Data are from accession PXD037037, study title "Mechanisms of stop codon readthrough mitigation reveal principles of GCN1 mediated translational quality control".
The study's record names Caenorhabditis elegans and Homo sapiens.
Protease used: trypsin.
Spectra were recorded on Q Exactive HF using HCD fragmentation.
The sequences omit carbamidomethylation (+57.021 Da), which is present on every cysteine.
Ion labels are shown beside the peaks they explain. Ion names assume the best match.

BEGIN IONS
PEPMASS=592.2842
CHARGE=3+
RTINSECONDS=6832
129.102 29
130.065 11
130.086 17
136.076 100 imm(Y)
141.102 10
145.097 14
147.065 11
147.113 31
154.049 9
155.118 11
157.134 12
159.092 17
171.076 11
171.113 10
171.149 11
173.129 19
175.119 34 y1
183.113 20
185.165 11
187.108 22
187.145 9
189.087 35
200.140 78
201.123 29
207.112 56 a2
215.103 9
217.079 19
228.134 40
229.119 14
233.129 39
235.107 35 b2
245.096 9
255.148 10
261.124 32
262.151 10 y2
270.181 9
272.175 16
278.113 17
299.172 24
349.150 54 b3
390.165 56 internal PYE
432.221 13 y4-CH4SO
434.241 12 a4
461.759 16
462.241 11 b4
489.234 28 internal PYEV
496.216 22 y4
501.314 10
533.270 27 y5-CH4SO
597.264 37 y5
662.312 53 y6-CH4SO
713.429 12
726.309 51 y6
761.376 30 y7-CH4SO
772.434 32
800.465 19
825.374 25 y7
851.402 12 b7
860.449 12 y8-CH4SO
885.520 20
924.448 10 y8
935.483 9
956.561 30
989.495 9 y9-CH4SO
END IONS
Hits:
1. AYNIPYEVVETSM[+15.9949]SR, almost certain
Modified residues: oxidation on M13 | Calculated monoisotopic mass: 1773.8244 Da | Intensity explained: 46% | Bond coverage: 10 of 14 | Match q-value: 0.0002 | Organism: Caenorhabditis elegans | Stretches of unproven order: A1-Y2, P5-E7, S12-M13